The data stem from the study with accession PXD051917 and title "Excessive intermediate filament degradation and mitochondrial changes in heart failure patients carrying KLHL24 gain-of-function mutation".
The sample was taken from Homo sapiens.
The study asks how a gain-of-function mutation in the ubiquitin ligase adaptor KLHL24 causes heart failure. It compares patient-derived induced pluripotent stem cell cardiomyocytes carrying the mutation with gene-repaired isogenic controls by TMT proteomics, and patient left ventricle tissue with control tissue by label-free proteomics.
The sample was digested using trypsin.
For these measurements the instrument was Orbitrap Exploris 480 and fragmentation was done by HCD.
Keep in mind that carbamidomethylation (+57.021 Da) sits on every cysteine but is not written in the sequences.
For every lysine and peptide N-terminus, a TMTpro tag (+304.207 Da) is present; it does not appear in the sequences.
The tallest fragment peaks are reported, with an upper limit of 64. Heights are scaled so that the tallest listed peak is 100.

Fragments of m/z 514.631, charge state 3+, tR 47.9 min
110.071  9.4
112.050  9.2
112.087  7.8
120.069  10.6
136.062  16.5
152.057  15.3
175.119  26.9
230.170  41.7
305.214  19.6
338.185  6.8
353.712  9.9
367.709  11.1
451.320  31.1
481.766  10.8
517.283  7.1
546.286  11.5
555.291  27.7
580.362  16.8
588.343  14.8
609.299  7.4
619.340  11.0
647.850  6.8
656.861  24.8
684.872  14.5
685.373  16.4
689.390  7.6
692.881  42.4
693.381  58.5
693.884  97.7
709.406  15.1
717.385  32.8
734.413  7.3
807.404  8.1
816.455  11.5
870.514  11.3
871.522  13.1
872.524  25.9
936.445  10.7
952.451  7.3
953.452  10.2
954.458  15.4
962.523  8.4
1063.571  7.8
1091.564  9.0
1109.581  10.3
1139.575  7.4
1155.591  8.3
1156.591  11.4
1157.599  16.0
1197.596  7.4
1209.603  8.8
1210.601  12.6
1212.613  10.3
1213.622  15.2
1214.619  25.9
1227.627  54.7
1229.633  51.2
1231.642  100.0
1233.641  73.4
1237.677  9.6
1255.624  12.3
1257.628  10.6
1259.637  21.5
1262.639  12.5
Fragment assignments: 451.320 (y1), 580.362 (y2), 709.406 (y3), 734.413 (b4), 367.709 (b4^2), 962.523 (b6), 481.766 (b6^2), 1091.564 (b7), 546.286 (b7^2), 588.343 (b3-NH3), 717.385 (b4-NH3), 816.455 (b5-NH3), 1063.571 (a7), 112.087 (immonium R-NH3), 305.214 (intact tag)
Leading candidate: SRGEVEEK, 0.90
PTMs: only the fixed ones | Calculated monoisotopic mass: 1540.8706 Da | Explained intensity: 17% | Backbone bonds with an ion: 4 of 7 | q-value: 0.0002 | Species: Homo sapiens